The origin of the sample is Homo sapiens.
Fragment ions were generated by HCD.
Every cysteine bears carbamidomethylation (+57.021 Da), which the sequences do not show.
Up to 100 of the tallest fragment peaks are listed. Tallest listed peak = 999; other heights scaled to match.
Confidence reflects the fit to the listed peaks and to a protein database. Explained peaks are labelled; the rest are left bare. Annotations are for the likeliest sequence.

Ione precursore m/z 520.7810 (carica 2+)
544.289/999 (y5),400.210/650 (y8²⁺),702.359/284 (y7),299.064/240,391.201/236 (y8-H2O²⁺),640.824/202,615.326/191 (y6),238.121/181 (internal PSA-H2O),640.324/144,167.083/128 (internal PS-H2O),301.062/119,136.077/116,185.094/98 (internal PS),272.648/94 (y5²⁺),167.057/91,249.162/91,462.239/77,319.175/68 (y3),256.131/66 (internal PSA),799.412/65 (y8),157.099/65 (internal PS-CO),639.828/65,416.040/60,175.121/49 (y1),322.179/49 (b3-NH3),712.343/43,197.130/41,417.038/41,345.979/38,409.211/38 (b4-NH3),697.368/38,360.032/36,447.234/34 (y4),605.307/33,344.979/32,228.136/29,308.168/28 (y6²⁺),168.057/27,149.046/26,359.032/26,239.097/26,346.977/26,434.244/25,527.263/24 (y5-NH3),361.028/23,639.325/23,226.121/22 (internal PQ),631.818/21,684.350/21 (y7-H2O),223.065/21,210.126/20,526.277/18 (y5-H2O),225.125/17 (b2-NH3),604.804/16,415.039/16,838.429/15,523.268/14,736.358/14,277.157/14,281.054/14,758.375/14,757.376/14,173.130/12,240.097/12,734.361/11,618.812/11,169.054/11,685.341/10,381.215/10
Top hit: QLPSAPQGSR
Certainty: very high, 99%
Modifications: none
Formula: C43H73N15O15
Calculated mass: 1039.5411 Da
Matched intensity: 63%
Cleavages seen: 7 of 9
Source protein: Partner of Y14 and mago (PYM1, Q9BRP8)
Protein's organism: Homo sapiens
Precursor neutral mass: 1039.547 Da
Order taken from the database: Q1-L2, G8-S9